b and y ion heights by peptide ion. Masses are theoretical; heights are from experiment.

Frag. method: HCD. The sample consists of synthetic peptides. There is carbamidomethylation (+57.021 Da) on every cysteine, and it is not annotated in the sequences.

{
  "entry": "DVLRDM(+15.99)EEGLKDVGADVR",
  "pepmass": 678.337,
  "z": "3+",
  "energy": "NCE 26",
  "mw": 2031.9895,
  "peakList": [[1174.541,9,"b(10)"],[1061.457,3,"b(9)"],[1004.435,4,"b(8)"],[880.412,100,"b(16)++"],[875.393,5,"b(7)"],[859.463,4,"y(8)"],[822.898,2,"b(15)++"],[787.380,1,"b(14)++"],[758.869,8,"b(13)++"],[731.368,14,"y(7)"],[717.848,2,"y(13)++"],[709.335,13,"b(12)++"],[651.822,2,"b(11)++"],[616.341,6,"y(6)"],[599.315,3,"b(5)"],[579.809,9,"y(11)++"],[531.232,2,"b(9)++"],[517.273,7,"y(5)"],[515.288,8,"y(10)++"],[486.777,1,"y(9)++"],[430.235,5,"y(8)++"],[274.187,100,"y(2)"],[215.103,2,"b(2)"],[175.119,2,"y(1)"]]
}

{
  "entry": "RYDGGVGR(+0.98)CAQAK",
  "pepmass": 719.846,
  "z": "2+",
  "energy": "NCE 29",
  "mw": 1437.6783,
  "peakList": [[1292.580,34,"b(12)"],[1221.543,35,"b(11)"],[1093.484,26,"b(10)"],[1022.447,26,"b(9)"],[1004.494,47,"y(10)"],[862.417,37,"b(8)"],[705.331,13,"b(7)"],[648.310,36,"b(6)"],[646.794,11,"b(12)++"],[611.275,14,"b(11)++"],[577.276,62,"y(5)"],[511.727,9,"b(9)++"],[435.199,100,"b(3)"],[417.246,29,"y(4)"],[346.208,8,"y(3)"],[218.150,60,"y(2)"],[147.113,34,"y(1)"]]
}

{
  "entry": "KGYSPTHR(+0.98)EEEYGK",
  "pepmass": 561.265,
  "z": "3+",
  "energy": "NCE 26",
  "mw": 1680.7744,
  "peakList": [[1048.469,2,"y(8)"],[911.411,12,"y(7)"],[777.347,100,"y(13)++"],[771.378,8,"b(7)"],[768.342,15,"b(13)++"],[754.325,35,"y(6)"],[748.836,14,"y(12)++"],[739.831,8,"b(12)++"],[667.305,11,"y(11)++"],[658.299,23,"b(11)++"],[634.320,12,"b(6)"],[625.283,11,"y(5)"],[623.789,16,"y(10)++"],[593.778,7,"b(10)++"],[575.262,1,"y(9)++"],[529.257,9,"b(9)++"],[524.738,17,"y(8)++"],[496.240,6,"y(4)"],[464.735,14,"b(8)++"],[456.209,9,"y(7)++"],[436.219,3,"b(4)"],[386.193,17,"b(7)++"],[367.198,26,"y(3)"],[349.187,3,"b(3)"],[204.134,16,"y(2)"],[186.124,10,"b(2)"],[147.113,12,"y(1)"]]
}